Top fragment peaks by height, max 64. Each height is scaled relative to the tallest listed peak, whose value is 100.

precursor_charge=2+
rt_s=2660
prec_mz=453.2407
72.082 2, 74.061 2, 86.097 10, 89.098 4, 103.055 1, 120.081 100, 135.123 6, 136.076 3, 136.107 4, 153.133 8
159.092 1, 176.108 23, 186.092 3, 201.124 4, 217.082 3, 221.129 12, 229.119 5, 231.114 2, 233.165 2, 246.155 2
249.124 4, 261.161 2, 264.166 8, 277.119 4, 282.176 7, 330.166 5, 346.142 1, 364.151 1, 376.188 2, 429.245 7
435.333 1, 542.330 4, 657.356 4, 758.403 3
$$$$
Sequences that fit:
1. FTDLFEK(+6) | 0.99
Mods: a heavy SILAC label on K7
Formula: C37[13C]6H62N8O13
Explained intensity: 84%
Precursor neutral mass: 904.467 Da
Fragment assignments: 120.081 = immonium F; 221.129 = a2; 86.097 = immonium L/I; 153.133 = y1; 264.166 = y2-H2O; 429.245 = y3; 282.176 = y2; 135.123 = y1-H2O; 330.166 = TDL internal; 229.119 = DL internal; 136.107 = y1-NH3; 542.330 = y4; 249.124 = b2; 657.356 = y5; 201.124 = DL-CO internal; 277.119 = FE internal; 217.082 = TD internal; 758.403 = y6; 376.188 = DLF internal; 231.114 = b2-H2O; 74.061 = immonium T; 233.165 = LF-CO internal; 261.161 = LF internal; 364.151 = b3; 346.142 = b3-H2O

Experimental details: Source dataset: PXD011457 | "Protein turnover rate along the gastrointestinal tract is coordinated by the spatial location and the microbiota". organism=Mus musculus. Epithelial cells were lysed in boiling SDS buffer, digested with LysC by FASP and fractionated by SAX into pH fractions. Mucus samples were prepared by FASP with guanidinium chloride. Analysis was by nanoLC-MS/MS on a Q Exactive. Precursor fragmentation: HCD.